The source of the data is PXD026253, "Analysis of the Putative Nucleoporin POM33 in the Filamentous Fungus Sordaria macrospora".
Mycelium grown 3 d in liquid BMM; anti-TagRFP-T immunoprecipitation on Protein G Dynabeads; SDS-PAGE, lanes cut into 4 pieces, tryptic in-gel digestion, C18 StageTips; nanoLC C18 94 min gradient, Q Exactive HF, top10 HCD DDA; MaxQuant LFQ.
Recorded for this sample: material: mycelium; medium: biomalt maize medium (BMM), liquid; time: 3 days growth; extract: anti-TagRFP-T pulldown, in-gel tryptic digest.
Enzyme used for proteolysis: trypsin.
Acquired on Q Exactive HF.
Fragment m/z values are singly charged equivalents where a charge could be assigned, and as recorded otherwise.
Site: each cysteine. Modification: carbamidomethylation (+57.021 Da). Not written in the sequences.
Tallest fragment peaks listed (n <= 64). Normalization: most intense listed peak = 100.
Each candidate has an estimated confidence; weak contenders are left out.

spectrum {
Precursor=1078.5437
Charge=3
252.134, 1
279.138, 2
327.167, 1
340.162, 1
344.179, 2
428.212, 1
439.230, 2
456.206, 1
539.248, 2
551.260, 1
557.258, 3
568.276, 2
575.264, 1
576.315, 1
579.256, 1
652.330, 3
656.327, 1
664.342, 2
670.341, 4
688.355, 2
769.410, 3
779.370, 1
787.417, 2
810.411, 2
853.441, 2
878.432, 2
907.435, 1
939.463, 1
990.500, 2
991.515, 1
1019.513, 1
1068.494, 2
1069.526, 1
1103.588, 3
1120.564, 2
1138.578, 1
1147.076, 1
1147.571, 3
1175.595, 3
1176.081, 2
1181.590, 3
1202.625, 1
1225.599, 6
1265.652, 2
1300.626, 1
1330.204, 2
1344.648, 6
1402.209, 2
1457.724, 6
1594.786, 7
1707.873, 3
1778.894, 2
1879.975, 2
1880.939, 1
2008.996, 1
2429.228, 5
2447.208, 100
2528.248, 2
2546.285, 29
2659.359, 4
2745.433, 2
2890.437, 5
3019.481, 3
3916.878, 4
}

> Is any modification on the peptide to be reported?
No modification to report.

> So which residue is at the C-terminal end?
It is arginine (R).

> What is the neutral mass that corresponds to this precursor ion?
Take the m/z, subtract 1.00728, multiply what remains by 3, and you get 3232.609 Da.

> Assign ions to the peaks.
340.162,internal-PGGGA
344.179,b3+
439.230,internal-PGGGAV
557.258,b6-H2O+
575.264,b6+
576.315,y6+
670.341,b7-H2O+
688.355,b7+
769.410,b8-H2O+
787.417,b8+
810.411,y8+
939.463,y9+
1068.494,y10+
1138.578,y22-NH3++
1147.076,y22++
1147.571,y22++ isotope
1175.595,y23++
1181.590,y11+
1330.204,y26++
1344.648,y12+
1402.209,y28++
1457.724,y13+
1594.786,y14+
1707.873,y15+
1778.894,y16+
1879.975,y17+
2008.996,y18+
2429.228,y24-H2O+
2447.208,y24+
2528.248,y25-H2O+
2546.285,y25+
2659.359,y26+
2890.437,y29+
3019.481,y30+

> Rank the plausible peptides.
TLESGSIVPGGGAVETALHIYLEEYAGTVGSR - near certain, 99%

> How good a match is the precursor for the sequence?
Against the calculated m/z of 1078.5490, the error is -4.9 ppm.

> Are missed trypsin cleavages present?
Count: 0.